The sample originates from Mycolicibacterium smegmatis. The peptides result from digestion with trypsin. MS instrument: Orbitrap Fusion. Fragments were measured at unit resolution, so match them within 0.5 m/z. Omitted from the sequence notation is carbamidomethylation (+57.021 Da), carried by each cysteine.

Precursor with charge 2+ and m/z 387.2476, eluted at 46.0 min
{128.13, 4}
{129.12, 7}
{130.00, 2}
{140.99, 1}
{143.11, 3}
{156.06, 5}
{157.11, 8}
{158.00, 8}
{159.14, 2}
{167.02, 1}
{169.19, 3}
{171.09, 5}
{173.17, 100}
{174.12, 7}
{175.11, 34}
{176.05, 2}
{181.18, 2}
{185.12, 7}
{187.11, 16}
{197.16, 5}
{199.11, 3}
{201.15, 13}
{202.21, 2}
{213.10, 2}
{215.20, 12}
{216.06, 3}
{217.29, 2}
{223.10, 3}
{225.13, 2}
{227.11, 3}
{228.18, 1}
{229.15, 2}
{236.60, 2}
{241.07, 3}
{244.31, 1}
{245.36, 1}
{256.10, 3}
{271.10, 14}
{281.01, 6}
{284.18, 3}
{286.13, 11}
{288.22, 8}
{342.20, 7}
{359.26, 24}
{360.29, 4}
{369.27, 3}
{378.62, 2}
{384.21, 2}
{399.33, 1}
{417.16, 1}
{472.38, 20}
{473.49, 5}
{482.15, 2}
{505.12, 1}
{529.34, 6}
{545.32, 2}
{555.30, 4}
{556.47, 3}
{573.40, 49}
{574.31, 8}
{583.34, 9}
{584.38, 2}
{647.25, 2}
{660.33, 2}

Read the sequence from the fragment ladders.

For precursor m/z 387.2476 and charge 2+: neutral mass 772.481 Da.

Take water plus a proton (19.018) as the start and read the y series from the C-terminus:
y1 175.11: +156.09 = R
y2 288.22: +113.11 = L/I
y3 359.26: +71.04 = A
y4 472.38: +113.12 = L/I
y5 573.40: +101.02 = T
Mass difference, last y ion to MH+: 200.09 = tentatively A + E, or L/I + S, or T + V, order unknown

The steps fix {200.09}TLALR, where a mass stands for residues that they leave open. Leu and Ile weigh the same, so both are written L.

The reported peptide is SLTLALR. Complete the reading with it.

SL accounts for the 200.09 gap (calc. 200.116).
Peptide mass: 772.481 Da (calculated).

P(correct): 0.99
Peak identities:
m/z 173.17: a2
m/z 573.40: y5
m/z 175.11: y1
m/z 359.26: y3
m/z 472.38: y4
m/z 271.10: y2-NH3
m/z 201.15: b2
m/z 574.31: y5 iso1
m/z 157.11: y1-H2O
m/z 288.22: y2
m/z 342.20: y3-NH3
m/z 473.49: y4 iso1
m/z 555.30: y5-H2O
m/z 360.29: y3 iso1
m/z 284.18: b3-H2O